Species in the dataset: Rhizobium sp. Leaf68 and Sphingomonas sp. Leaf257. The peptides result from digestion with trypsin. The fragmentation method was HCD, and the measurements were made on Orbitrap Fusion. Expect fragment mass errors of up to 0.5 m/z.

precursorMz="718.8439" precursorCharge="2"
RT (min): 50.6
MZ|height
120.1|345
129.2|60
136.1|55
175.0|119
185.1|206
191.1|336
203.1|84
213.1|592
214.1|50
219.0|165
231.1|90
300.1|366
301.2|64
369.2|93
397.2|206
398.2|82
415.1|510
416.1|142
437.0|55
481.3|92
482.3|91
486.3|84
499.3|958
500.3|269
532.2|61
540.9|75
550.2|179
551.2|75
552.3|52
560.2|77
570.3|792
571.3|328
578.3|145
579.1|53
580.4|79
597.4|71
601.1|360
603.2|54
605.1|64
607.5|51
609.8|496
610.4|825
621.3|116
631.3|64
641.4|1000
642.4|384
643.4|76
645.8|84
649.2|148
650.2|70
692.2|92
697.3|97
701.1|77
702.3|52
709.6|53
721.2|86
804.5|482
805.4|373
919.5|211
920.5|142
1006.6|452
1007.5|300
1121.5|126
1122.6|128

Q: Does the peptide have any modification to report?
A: No, none to report.

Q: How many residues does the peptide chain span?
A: 13 residues in total.

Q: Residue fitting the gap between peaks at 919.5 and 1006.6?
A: The match is serine (S): gap 87.1, residue mass 87.0.

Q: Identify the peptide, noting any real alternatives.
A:
  FAPDSDYAAPNLR	0.99

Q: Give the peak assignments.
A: {"175.0": "y1 +R", "499.3": "y4 +PNL", "570.3": "y5 +A", "641.4": "y6 +A", "804.5": "y7 +Y", "919.5": "y8 +D", "1006.6": "y9 +S", "1121.5": "y10 +D", "609.8": "y11++ +P", "219.0": "b2 +FA", "481.3": "y4-H2O", "191.1": "a2", "136.1": "Y immonium", "571.3": "y5 iso1", "642.4": "y6 iso1", "920.5": "y8 iso1", "1007.5": "y9 iso1"}

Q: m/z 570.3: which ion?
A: The annotation at m/z 570.3 is y5, which stands for the last 5 residues (APNLR), charge 1+.

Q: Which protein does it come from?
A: 3'-5' exonuclease (HKX05_12495, A0A147I5L8, Sphingomonas sanguinis), residues 54 to 66.

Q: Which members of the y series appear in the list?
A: y1, y4, y5, y6, y7, y8, y9, y10 and y11.